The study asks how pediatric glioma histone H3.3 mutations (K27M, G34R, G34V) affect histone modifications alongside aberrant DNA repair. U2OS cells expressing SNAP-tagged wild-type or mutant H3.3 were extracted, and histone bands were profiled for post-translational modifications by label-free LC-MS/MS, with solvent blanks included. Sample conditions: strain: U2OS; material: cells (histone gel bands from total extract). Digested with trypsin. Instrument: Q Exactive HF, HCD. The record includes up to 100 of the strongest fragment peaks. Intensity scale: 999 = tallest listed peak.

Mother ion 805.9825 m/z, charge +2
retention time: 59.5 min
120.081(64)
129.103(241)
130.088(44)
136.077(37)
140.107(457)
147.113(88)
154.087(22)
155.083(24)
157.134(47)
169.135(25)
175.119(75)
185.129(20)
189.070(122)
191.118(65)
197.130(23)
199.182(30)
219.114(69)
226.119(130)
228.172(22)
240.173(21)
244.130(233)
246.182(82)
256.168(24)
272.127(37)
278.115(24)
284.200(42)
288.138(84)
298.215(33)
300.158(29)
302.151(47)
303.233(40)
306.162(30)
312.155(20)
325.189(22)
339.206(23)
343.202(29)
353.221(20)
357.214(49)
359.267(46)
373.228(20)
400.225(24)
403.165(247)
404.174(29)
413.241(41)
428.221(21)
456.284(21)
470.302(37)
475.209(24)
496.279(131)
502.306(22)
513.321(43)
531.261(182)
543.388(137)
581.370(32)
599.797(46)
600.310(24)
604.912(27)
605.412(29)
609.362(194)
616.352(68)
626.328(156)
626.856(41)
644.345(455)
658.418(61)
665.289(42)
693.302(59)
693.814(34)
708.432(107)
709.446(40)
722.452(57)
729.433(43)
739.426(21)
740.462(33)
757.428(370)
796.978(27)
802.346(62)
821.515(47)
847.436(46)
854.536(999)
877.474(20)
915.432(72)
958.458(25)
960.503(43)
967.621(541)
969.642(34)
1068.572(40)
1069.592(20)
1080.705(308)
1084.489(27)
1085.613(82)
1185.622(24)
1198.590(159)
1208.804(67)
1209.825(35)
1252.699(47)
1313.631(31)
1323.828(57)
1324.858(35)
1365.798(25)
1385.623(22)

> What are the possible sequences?
MGVDKIIPVDK[+56.0262]LVK
Confidence: 90%

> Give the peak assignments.
- 147.11: y1
- 246.18: y2
- 359.27: y3
- 543.39: y4
- 658.42: y5
- 854.54: y7
- 967.62: y8
- 1080.71: y9
- 1208.80: y10
- 1323.83: y11
- 740.46: y13²⁺
- 189.07: b2
- 288.14: b3
- 403.17: b4
- 531.26: b5
- 644.35: b6
- 757.43: b7
- 1068.57: b10
- 1252.70: b11
- 626.86: b11²⁺
- 129.10: y1-H2O
- 130.09: y1-NH3
- 228.17: y2-H2O
- 626.33: b6-H2O
- 739.43: b7-H2O
- 616.35: a6
- 729.43: a7
- 796.98: precursor-H2O²⁺
- 169.14: int(PV-CO)
- 197.13: int(PV)
- 244.13: int(DK)
- 272.13: int(GVD)
- 298.22: int(K[+56.0262]L)
- 300.16: int(DK[+56.0262])
- 312.16: int(PVD)
- 357.21: int(DKI)
- 413.24: int(DK[+56.0262]L)
- 456.28: int(VDKI)
- 470.30: int(DKII)
- 496.28: int(PVDK[+56.0262])
- 609.36: int(PVDK[+56.0262]L)
- 708.43: int(PVDK[+56.0262]LV)

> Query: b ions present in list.
b2, b3, b4, b5, b6, b7, b10 and b11.